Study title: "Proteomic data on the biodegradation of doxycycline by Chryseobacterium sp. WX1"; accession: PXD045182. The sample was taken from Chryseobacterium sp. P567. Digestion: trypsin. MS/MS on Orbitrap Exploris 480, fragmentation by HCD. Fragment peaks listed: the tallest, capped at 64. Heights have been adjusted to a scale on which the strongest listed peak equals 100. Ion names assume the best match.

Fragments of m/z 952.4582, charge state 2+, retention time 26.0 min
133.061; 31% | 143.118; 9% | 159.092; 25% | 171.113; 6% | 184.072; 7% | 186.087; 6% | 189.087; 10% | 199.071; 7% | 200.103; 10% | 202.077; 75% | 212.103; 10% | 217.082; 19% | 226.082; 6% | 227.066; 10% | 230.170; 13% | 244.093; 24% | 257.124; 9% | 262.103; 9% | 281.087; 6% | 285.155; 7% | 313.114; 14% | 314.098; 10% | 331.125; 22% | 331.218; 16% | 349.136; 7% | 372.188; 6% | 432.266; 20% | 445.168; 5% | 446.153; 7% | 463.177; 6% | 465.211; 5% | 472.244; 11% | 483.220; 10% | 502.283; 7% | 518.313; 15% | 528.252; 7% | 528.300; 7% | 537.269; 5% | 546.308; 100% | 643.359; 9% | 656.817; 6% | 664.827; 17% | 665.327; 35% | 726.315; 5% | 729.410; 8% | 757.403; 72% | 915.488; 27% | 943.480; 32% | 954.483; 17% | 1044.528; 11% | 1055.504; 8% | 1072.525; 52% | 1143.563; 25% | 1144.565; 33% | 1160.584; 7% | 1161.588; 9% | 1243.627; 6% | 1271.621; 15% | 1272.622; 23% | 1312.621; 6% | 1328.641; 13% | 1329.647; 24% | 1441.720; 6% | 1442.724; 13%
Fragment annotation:
* 133.061 = y1+
* 262.103 = y2+
* 349.136 = y3+
* 463.177 = y4+
* 331.218 = b1+
* 432.266 = b2+
* 546.308 = b3+
* 643.359 = b4+
* 757.403 = b5+
* 943.480 = b6+
* 1072.525 = b7+
* 1143.563 = b8+
* 1271.621 = b9+
* 1328.641 = b10+
* 1441.720 = b11+
* 244.093 = y2-H2O+
* 331.125 = y3-H2O+
* 445.168 = y4-H2O+
* 446.153 = y4-NH3+
* 528.300 = b3-H2O+
* 1055.504 = b7-NH3+
* 518.313 = a3+
* 729.410 = a5+
* 915.488 = a6+
* 1044.528 = a7+
* 1243.627 = a9+
* 143.118 = internal-GL-CO
* 171.113 = internal-GL
* 186.087 = internal-QG
* 189.087 = internal-SE-CO
* 199.071 = internal-SE-H2O
* 200.103 = internal-AQ
* 212.103 = internal-NP
* 217.082 = internal-SE
* 257.124 = internal-AQG
* 285.155 = internal-GLN
* 372.188 = internal-GLNS
* 726.315 = internal-PNWEAQ
* 159.092 = W immonium
* 230.170 = tag ion
* 1144.565 = b8+ M+1
* 1272.622 = b9+ M+1
Peptide call: [TMT6plex]-TTNPNWEAQGLNSEN
Assignment confidence: probable, 90%
PTMs: a TMT 6/10/11-plex tag on the N-terminus
Formula: C77[13C]4H123N22[15N]O30
Monoisotopic mass: 1902.8911 Da
Error: +5.7 ppm
Explained intensity: 71%
Bond coverage: 14 of 14
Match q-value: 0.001
Protein: Phosphoenolpyruvate carboxykinase (ATP) (pckA, A0A1Z3W7W2)
Residues: 170-184
Peptide ends: one end was not made by the enzyme
Residues whose order the peaks leave open: none